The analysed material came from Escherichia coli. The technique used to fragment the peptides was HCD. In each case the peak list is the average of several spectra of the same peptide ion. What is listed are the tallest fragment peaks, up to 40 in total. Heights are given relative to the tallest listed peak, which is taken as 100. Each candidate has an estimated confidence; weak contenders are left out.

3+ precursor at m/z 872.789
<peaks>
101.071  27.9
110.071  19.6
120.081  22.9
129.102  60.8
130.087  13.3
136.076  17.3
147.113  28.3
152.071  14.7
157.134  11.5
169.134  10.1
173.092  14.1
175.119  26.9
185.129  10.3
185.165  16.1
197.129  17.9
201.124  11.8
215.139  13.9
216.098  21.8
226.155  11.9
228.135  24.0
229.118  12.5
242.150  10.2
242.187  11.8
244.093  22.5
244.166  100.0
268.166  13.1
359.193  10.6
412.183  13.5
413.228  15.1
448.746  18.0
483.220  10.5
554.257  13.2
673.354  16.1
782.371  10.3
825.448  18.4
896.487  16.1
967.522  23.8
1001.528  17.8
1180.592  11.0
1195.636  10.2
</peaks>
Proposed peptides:
1. ATLKPEGQAALDQLY(ox)SQLSNLDPK	very likely
Modified residues: oxidation on Y15; Elemental formula: C114H186N30O40; Calculated mass: 2615.3443 Da; Intensity explained: 84%; Bond coverage: 11 of 23
Matched peaks:
| m/z | ion |
|---|---|
| 147.113 | y1 |
| 244.166 | y2 |
| 359.193 | y3 |
| 673.354 | y6 |
| 1001.528 | y9 |
| 1180.592 | y10 |
| 173.092 | b2 |
| 825.448 | b8 |
| 413.228 | b8++ |
| 896.487 | b9 |
| 448.746 | b9++ |
| 967.522 | b10 |
| 1195.636 | b12 |
| 129.102 | y1-H2O |
| 130.087 | y1-NH3 |
| 226.155 | y2-H2O |
| 268.166 | b3-H2O |
| 157.134 | internal AL-CO |
| 185.129 | internal AL |
| 197.129 | internal TL-H2O |
| 201.124 | internal LS |
| 215.139 | internal TL |
| 216.098 | internal SQ |
| 228.135 | internal NL |
| 229.118 | internal LD |
| 242.150 | internal QL |
| 242.187 | internal LK |
| 244.093 | internal DQ |
| 412.183 | internal PEGQ |
| 483.220 | internal PEGQA |
| 554.257 | internal PEGQAA |
| 101.071 | immonium Q |
| 136.076 | immonium Y |